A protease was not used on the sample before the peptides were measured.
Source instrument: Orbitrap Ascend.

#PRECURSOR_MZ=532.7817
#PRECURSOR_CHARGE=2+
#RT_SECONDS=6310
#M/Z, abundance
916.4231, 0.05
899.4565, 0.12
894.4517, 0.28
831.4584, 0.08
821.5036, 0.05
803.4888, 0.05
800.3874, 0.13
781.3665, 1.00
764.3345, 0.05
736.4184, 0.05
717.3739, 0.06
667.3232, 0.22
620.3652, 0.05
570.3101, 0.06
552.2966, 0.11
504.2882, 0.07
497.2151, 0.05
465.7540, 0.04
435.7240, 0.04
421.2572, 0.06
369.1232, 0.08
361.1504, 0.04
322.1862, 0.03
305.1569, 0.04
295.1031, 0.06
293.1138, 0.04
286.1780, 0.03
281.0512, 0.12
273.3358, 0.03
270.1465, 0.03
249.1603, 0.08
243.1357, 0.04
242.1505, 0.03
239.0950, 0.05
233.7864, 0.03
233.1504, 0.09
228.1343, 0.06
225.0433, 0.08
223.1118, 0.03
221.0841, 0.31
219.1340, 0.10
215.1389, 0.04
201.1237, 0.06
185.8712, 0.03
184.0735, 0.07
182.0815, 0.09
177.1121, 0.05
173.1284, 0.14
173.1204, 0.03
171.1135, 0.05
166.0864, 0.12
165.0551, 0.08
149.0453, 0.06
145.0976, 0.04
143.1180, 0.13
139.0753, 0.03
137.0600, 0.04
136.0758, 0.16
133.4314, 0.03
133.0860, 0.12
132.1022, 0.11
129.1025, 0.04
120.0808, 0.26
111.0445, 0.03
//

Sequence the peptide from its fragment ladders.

The precursor, m/z 532.7817 with charge state 2+, has neutral mass 1063.549 Da.

In the y series, reading runs from the C-terminus and begins at water plus a proton (19.018):
y1 166.0864: +147.0686 = F
y2 322.1862: +156.0998 = R
y3 421.2572: +99.0710 = V
y4 552.2966: +131.0394 = M
y5 667.3232: +115.0266 = D
y6 781.3665: +114.0433 = N
y7 894.4517: +113.0852 = L/I
Remainder from the last y ion to MH+: 170.10 = a gap consistent with A + V, or G + L/I

From these steps alone: [170.10]LNDMVRF. Mass does not tell L from I, so L stands for either.

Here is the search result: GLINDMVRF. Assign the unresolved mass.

GL accounts for the 170.10 gap (calc. 170.106).
Its calculated mass is 1063.548 Da, and the precursor gives 1063.549.

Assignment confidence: 99%
Labelled peaks: 120.0808 = Imm-F | 143.1180 = a2 | 166.0864 = y1 | 171.1135 = b2 | 228.1343 = internal IN | 322.1862 = y2 | 421.2572 = y3 | 552.2966 = y4 | 667.3232 = y5 | 764.3345 = y6-17 | 781.3665 = y6 | 894.4517 = y7